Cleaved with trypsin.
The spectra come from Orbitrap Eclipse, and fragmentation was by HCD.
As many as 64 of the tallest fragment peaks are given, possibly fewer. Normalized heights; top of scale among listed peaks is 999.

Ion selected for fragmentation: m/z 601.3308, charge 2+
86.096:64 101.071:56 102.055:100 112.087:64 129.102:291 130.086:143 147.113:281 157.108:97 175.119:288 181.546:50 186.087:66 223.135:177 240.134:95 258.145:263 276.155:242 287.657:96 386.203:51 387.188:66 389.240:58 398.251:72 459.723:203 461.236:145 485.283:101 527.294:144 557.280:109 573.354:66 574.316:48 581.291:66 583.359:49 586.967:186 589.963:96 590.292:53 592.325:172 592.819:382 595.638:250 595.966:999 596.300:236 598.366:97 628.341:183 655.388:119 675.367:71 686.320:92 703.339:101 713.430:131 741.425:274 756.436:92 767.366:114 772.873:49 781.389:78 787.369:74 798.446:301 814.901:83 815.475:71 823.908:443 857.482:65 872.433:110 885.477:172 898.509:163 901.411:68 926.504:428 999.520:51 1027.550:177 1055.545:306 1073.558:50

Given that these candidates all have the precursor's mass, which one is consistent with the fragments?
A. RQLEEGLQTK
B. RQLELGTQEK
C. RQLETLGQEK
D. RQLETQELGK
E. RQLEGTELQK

Choice C, RQLETLGQEK. Count of matched b and y ions: 5 for A, 8 for B, 12 for C, 7 for D and 5 for E.

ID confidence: 99%
Fragment assignments: {"y1 +K": 147.113, "y2 +E": 276.155, "y4 +GQ": 461.236, "y5 +L": 574.316, "y6 +T": 675.367, "b3 +RQL": 398.251, "b4 +E": 527.294, "b5 +T": 628.341, "b6 +L": 741.425, "b7 +G": 798.446, "b8 +Q": 926.504, "b9 +E": 1055.545, "y1-H2O": 129.102, "y1-NH3": 130.086, "y2-H2O": 258.145, "y3-H2O": 386.203, "y3-NH3": 387.188, "y9-H2O": 1027.550, "a6": 713.430, "a8": 898.509, "prec-H2O 2+": 592.325, "prec-NH3 2+": 592.819, "L/I immonium": 86.096, "Q immonium": 101.071, "E immonium": 102.055, "R-NH3 immonium": 112.087}
Probable second peptide in the scan: RLQSIGTENTEENRR (3+, m/z 601.64): y1 175.119, b4 485.283, b5 598.366, b6 655.388, b7 756.436, b8 885.477, b9 999.520